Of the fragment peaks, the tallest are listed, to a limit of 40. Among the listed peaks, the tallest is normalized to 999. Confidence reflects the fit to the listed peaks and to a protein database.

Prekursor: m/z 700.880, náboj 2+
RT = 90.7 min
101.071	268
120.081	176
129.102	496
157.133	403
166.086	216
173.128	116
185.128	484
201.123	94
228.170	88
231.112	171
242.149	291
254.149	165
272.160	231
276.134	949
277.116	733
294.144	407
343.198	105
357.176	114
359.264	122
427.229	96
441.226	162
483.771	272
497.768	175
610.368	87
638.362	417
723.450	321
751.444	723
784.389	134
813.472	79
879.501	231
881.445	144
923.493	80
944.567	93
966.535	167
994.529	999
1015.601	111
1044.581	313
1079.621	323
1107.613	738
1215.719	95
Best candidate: IAGDPRSSPLIQF - 99%
Molecular formula: C63H101N17O19
Monoisotopic mass: 1399.7460 Da
Bond coverage: 8 of 12
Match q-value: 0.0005
Source protein: AP-2 complex subunit alpha-2 (AP2A2, O94973)
Residues: 510-522
Species: Homo sapiens
Marked peaks:
101.071	268 <imm Q>
120.081	176 <imm F>
129.102	496 <unassigned>
157.133	403 <a2>
166.086	216 <y1>
173.128	116 <unassigned>
185.128	484 <b2>
201.123	94 <unassigned>
228.170	88 <unassigned>
231.112	171 <unassigned>
242.149	291 <b3>
254.149	165 <unassigned>
272.160	231 <unassigned>
276.134	949 <y2-H2O>
277.116	733 <y2-NH3>
294.144	407 <y2>
343.198	105 <unassigned>
357.176	114 <b4>
359.264	122 <unassigned>
427.229	96 <unassigned>
441.226	162 <b9(2+)>
483.771	272 <unassigned>
497.768	175 <b10(2+)>
610.368	87 <unassigned>
638.362	417 <internal PRSSPL>
723.450	321 <unassigned>
751.444	723 <unassigned>
784.389	134 <b8>
813.472	79 <unassigned>
879.501	231 <unassigned>
881.445	144 <b9>
923.493	80 <unassigned>
944.567	93 <unassigned>
966.535	167 <a10>
994.529	999 <b10>
1015.601	111 <unassigned>
1044.581	313 <y9>
1079.621	323 <a11>
1107.613	738 <b11>
1215.719	95 <unassigned>

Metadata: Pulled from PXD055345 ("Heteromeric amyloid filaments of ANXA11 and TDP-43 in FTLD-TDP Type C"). Species sampled: Homo sapiens. The digestion used chymotrypsin. Tandem mass spectra were obtained on Q Exactive Plus by means of HCD fragmentation.